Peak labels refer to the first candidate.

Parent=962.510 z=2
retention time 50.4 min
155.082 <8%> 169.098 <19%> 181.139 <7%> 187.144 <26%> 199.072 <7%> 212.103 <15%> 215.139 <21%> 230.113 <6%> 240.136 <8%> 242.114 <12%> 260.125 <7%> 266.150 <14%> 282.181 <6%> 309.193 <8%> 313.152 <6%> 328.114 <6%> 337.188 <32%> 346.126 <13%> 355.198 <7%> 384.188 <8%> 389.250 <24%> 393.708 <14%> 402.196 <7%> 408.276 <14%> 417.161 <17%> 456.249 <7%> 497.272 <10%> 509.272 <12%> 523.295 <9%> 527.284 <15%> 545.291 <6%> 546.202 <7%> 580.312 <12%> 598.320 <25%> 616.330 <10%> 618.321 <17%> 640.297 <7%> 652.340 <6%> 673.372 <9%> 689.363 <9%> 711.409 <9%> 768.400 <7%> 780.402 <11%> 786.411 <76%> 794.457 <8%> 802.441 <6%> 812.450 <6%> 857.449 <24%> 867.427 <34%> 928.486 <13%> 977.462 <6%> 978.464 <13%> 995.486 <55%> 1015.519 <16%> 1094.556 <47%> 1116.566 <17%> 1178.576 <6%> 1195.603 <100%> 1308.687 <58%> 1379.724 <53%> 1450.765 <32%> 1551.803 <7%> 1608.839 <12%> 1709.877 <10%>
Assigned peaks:
181.139,y1+ +R[+6.0201]
523.295,y4+ +DNL
652.340,y5+ +E
780.402,y6+ +Q
867.427,y7+ +S
995.486,y8+ +Q
1094.556,y9+ +V
1195.603,y10+ +T
1308.687,y11+ +L
1379.724,y12+ +A
1450.765,y13+ +A
1551.803,y14+ +T
1608.839,y15+ +G
1709.877,y16+ +T
215.139,b2+ +TL
545.291,b6+
616.330,b7+ +A
978.464,y8-NH3+
1178.576,y10-NH3+
355.198,b4-H2O+
456.249,b5-H2O+
527.284,b6-H2O+
598.320,b7-H2O+
711.409,b8-H2O+
812.450,b9-H2O+
187.144,a2+
212.103,internal GTA-H2O
230.113,internal GTA
242.114,internal TGT-H2O
260.125,internal TGT
Assignment: TLTGTAALTVQSQEDNLR[+6.0201]
Match confidence: 99%
Modifications: a heavy SILAC label on R18 | Formula: C73[13C]6H136N24O31 | Cleavages seen: 14 of 17 | Protein match: Leukotriene A-4 hydrolase (LTA4H, P09960) | Residues: 34-51 | Protein's organism: Homo sapiens | Residues the ladder does not order: T1-L2, D15-L17

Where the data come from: In terms of species, the sample is from Homo sapiens. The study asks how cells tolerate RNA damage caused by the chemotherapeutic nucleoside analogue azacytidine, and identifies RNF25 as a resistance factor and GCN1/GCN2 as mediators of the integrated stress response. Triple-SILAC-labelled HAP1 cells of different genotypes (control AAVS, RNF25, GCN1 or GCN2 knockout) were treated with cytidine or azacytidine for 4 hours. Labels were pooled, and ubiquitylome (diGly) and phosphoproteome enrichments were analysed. Digestion was done with trypsin. The fragmentation method was HCD, and the measurements were made on Q Exactive Plus.